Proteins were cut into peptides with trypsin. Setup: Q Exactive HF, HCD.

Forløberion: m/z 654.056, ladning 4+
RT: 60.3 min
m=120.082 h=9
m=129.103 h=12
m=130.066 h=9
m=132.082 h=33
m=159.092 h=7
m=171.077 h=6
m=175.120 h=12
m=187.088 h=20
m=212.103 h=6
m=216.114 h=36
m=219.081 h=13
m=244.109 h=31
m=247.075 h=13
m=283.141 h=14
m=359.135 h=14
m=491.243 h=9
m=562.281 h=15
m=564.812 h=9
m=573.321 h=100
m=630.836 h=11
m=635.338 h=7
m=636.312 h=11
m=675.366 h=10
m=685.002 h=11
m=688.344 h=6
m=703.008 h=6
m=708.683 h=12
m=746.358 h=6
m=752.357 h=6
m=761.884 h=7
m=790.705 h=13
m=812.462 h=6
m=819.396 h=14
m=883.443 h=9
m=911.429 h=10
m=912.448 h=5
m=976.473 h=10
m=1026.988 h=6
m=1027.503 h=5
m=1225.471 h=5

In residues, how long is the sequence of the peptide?
22 residues long.

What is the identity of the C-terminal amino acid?
Arginine [R].

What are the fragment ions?
175.120 -> y1; 573.321 -> y9++; 630.836 -> y10++; 688.344 -> y11++; 761.884 -> y12++; 819.396 -> y13++; 883.443 -> y14++; 976.473 -> y16++; 1026.988 -> y17++; 685.002 -> y17+++; 708.683 -> y18+++; 752.357 -> y19+++; 790.705 -> y20+++; 244.109 -> b2; 359.135 -> b3; 564.812 -> y9-NH3++; 216.114 -> a2; 219.081 -> int(DM-CO); 247.075 -> int(DM); 120.082 -> Imm-F; 159.092 -> Imm-W

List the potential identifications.
GWDMATGEKDFDDPLNQQHRPR
Match probability: 99%

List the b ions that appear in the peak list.
b2 and b3.